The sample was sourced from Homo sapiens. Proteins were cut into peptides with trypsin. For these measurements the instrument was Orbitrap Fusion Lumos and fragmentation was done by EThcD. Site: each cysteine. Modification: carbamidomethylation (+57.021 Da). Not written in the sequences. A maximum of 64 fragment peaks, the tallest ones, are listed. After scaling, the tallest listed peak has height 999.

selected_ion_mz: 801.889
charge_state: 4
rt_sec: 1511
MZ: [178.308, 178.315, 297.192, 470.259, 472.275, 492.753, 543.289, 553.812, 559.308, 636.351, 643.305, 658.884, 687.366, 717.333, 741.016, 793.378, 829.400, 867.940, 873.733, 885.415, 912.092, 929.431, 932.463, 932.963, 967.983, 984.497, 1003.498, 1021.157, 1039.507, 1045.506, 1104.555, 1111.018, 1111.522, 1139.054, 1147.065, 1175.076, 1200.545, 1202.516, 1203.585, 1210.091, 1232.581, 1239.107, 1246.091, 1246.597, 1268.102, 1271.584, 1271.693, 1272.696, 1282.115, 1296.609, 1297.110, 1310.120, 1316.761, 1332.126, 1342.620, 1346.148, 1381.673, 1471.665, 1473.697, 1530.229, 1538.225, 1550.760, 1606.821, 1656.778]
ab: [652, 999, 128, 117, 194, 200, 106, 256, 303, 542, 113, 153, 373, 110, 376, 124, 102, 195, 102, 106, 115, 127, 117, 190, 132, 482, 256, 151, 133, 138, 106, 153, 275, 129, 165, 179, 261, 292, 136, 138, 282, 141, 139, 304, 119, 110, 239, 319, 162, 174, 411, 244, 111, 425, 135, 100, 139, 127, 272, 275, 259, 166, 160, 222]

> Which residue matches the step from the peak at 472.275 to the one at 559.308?
Delta = 87.033; match: serine (S) (residue mass 87.032).

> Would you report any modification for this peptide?
No modifications to list.

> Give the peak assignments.
472.275 y4, 559.308 y5 +S, 687.366 y7 +GA, 984.497 y10 +PEA, 492.753 y10^2, 1147.065 y25^2, 543.289 z5, 1039.507 z11, 867.940 z19^2, 932.463 z20^2 +E, 967.983 z21^2 +A, 1003.498 z22^2 +A, 1139.054 z25^2 +SPS, 1210.091 z27^2 +AA, 1282.115 z29^2 +SG, 1346.148 z31^2 +AG, 1381.673 z32^2 +A, 1530.229 z35^2 +EPA, 1111.018 b26^2, 643.305 c7, 929.431 c11, 1200.545 c14 +SPS, 1271.584 c15 +A, 1342.620 c16 +A, 1471.665 c17 +E, 1656.778 c19 +KG, 1232.581 c28^2, 1268.102 c29^2 +A, 1296.609 c30^2 +G, 1332.126 c31^2 +A, 1310.120 y30-NH3^2, 1550.760 z17+H, 932.963 z20^2+i, 1111.522 b26^2+i, 1297.110 c30^2+i

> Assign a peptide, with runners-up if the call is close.
EEPAAAGSGAASPSAAEKGEPAAAAAPEAGASPVEK [confident]

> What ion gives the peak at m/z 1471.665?
Peak m/z 1471.665 -> c17: the first 17 residues (EEPAAAGSGAASPSAAE), charge 1+.

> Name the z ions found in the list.
z5, z11, z19, z20, z21, z22, z25, z27, z29, z31, z32 and z35.

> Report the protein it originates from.
Myristoylated alanine-rich C-kinase substrate (MARCKS, P29966), residues 70 to 105.

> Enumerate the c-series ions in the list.
c7, c11, c14, c15, c16, c17, c19, c28, c29, c30 and c31.